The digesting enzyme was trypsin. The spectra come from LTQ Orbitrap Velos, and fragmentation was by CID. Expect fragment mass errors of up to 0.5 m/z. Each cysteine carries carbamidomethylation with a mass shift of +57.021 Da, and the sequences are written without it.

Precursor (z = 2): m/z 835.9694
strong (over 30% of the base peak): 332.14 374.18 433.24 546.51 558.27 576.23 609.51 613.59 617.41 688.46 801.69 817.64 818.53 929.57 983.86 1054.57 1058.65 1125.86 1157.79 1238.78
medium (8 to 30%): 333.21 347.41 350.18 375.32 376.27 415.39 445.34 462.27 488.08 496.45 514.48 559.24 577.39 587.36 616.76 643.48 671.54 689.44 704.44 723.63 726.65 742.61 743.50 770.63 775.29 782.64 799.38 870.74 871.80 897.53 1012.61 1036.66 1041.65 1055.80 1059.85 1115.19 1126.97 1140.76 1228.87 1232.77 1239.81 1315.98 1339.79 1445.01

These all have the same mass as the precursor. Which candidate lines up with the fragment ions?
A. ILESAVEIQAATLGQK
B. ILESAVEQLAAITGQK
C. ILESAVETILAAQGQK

B, sequence ILESAVEQLAAITGQK. The matched b and y ions number 18 for A, 21 for B and 12 for C.

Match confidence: 99%
What each peak is:
332.14 y3
415.39 a4 or y4-H2O
433.24 y4
496.45 b5-H2O
514.48 b5
546.51 y5
613.59 b6
617.41 y6
671.54 y7-NH3
688.46 y7
689.44 y7 13C
742.61 b7
801.69 y8
929.57 y9
1036.66 b10-H2O
1041.65 y10-NH3
1054.57 b10
1058.65 y10
1125.86 b11
1126.97 b11 13C
1140.76 y11-NH3
1157.79 y11
1228.87 y12
1238.78 b12
1239.81 b12 13C
1315.98 y13
1339.79 b13
1445.01 y14